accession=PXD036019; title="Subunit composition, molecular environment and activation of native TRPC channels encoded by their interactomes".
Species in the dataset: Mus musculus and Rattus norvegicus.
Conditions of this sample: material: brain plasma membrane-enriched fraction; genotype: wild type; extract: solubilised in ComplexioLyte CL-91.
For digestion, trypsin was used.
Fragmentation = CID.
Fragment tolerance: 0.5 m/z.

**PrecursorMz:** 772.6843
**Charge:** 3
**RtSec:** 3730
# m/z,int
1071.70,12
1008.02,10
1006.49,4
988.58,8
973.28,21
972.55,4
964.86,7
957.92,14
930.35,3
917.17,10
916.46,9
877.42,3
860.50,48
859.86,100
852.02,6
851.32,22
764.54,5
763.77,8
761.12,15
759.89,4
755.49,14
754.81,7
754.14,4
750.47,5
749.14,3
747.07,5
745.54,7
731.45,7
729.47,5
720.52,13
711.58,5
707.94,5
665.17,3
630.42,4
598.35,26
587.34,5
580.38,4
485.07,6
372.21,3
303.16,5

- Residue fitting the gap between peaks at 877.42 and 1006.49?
  Between the peaks lies a gap of 129.07, matching glutamate (E), for which the residue mass is 129.04.

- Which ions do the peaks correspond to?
  y2 +QR at 303.16 | y5 +DLV at 630.42 | y6 +D at 745.54 | y10^2+ at 587.34 | y14^2+ at 859.86 | y15^2+ +L at 916.46 | y16^2+ +L at 973.28 | b3 +EIE at 372.21 | b5 +LL at 598.35 | b7 +C[Trioxidation]Q at 877.42 | b8 +E at 1006.49 | b12^2+ at 729.47 | b16^2+ at 957.92 | b18^2+ +VQ at 1071.70 | b5-H2O at 580.38 | b6-H2O at 731.45 | y12^2+ or b12-H2O^2+ at 720.52 | y14-H2O^2+ or y14-NH3^2+ at 851.32

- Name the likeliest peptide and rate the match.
  EIELLC[Trioxidation]QEHGQENDDLVQR
Assignment confidence: 90%

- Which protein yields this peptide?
  Microtubule-associated protein RP/EB family member 2 (Mapre2, Q8R001, Mus musculus), residues 273 to 291 (other genes whose proteins hold it: 2).

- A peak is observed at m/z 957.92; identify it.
  That peak, m/z 957.92, is b16^2+: the first 16 residues (EIELLCQEHGQENDDL), charge 2+.

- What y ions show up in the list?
  y2, y5, y6, y10, y14, y15 and y16.